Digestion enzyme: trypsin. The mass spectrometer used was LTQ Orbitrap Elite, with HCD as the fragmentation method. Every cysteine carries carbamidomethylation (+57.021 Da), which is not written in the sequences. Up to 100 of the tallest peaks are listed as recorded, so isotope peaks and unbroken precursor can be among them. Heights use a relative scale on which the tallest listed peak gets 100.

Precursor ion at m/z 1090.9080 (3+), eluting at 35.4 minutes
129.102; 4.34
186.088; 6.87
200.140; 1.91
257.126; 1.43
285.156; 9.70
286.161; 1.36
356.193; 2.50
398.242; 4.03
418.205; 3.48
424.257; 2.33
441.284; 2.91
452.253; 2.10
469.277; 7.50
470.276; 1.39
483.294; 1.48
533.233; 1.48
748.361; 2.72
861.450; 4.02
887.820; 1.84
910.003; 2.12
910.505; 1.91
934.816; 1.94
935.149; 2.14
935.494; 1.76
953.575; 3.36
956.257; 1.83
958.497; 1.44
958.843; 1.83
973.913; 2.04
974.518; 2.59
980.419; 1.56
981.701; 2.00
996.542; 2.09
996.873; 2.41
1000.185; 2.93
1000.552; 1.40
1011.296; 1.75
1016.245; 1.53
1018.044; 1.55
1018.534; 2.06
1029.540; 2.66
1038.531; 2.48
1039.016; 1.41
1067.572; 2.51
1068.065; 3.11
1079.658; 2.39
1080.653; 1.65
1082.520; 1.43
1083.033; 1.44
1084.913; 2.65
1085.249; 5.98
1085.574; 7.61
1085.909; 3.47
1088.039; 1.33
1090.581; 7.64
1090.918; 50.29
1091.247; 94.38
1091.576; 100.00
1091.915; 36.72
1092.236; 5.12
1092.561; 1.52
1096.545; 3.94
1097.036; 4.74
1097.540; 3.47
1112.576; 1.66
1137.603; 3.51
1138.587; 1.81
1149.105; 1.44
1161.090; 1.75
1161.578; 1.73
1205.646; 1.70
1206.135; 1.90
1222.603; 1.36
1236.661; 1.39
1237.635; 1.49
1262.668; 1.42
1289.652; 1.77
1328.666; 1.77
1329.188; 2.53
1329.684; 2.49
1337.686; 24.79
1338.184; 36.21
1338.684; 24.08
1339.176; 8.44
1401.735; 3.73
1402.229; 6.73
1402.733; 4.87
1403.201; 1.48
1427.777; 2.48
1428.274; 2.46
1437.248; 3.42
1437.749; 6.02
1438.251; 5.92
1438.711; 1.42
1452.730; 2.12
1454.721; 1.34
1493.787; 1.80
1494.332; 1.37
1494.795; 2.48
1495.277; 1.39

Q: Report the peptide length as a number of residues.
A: The peptide has 30 residues.

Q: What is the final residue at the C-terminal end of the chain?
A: R (arginine).

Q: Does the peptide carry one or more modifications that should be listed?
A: No modification to report.

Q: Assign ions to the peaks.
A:
418.205,y4
533.233,y5
748.361,y7
861.450,y8
974.518,y9
1137.603,y10
1236.661,y11
1452.730,y13
1096.545,y19++
1337.686,y24++
1401.735,y25++
1437.248,y26++
1493.787,y27++
186.088,b2
285.156,b3
398.242,b4
469.277,b5
1079.658,b11
910.003,b17++
1018.044,b19++
1067.572,b20++
1149.105,b21++
1205.646,b22++
1039.016,y18-H2O++
1328.666,y24-H2O++
452.253,b5-NH3
441.284,a5
1084.913,p-H2O+++
1085.249,p-NH3+++
1090.918,p+++
200.140,int(AK)
483.294,int(PGSIK)
286.161,b3 iso1
470.276,b5 iso1
910.505,b17++ iso1
1068.065,b20++ iso1
1080.653,b11 iso1
1085.574,p-NH3+++ iso1
1085.909,p-NH3+++ iso2
1091.247,p+++ iso1
1091.576,p+++ iso2
1091.915,p+++ iso3
1338.184,y24++ iso1
1338.684,y24++ iso2
1339.176,y24++ iso3
1402.229,y25++ iso1
1402.733,y25++ iso2
1437.749,y26++ iso1
1438.251,y26++ iso2

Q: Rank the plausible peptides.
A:
* GQVLAKPGSIKPHTQFESEVYILSKDEGGR (firm)

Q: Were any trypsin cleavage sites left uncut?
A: Yes: after K25 (1 in all).

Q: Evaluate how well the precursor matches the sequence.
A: The deviation from the calculated m/z of 1090.9088 is -0.7 ppm.